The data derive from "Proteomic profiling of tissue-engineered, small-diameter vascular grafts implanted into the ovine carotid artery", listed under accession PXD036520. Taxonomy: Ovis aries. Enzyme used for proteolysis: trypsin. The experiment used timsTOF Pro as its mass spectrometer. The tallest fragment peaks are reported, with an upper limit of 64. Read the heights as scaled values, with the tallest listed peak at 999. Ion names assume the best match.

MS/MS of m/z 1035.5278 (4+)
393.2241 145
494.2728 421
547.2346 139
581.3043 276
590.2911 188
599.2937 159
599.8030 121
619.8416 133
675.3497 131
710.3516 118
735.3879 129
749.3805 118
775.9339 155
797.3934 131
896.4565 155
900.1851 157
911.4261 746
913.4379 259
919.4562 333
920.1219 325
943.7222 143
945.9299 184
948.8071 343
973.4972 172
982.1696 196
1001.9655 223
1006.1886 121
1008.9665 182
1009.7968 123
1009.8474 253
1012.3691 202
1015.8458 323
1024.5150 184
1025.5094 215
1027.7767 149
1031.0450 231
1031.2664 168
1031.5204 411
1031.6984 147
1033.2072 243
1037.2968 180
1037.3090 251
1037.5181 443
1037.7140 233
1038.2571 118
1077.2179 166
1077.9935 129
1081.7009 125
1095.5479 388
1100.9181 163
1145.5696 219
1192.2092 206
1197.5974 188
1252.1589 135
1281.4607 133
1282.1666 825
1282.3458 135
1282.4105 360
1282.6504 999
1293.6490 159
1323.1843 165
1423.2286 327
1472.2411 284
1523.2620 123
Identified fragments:
- 393.2241: y3 +FAR
- 494.2728: y4 +T
- 581.3043: y5 +S
- 710.3516: y6 +E
- 797.3934: y7 +S
- 911.4261: y8 +N
- 1024.5150: y9 +L
- 1095.5479: y10 +A
- 675.3497: b13²⁺
- 948.8071: b27³⁺
- 1472.2411: b28²⁺ +V
- 590.2911: y11-NH3²⁺
- 896.4565: b17-NH3²⁺
- 1031.2664: parent-NH3⁴⁺
- 1025.5094: y9 M+1
- 1031.5204: parent-NH3⁴⁺ M+1
Suggested sequence: AALPSHVVTMLDNFPTNLHPMSQLSAAVTALNSESTFAR (90%)
Modifications: none; Precursor error: +5.0 ppm; Intensity explained: 29%; Bonds covered: 11 of 38; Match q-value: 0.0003; Neutral mass: 4138.082 Da; Order not shown by the fragments: A1-N13, F14-A27, F37-R39